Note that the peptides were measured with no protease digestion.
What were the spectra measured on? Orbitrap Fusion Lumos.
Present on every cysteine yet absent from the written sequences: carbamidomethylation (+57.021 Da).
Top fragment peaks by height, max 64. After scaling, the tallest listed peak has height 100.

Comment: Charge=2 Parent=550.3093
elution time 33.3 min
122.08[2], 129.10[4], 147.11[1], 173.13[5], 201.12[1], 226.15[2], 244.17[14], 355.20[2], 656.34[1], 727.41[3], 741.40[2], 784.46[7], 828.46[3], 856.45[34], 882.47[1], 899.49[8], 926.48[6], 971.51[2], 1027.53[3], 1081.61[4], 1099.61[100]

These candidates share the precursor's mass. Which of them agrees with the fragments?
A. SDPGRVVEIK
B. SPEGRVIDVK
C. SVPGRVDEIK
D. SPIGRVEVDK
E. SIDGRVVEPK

The answer is SIDGRVVEPK, option E.

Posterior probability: 99%
Fragment matches:
129.10,y1-H2O+
147.11,y1+
173.13,a2+
201.12,b2+
226.15,y2-H2O+
244.17,y2+
355.20,y3-H2O+
727.41,b7+
784.46,y7+
828.46,a8+
856.45,b8+
882.47,y8-NH3+
899.49,y8+
1099.61,precursor+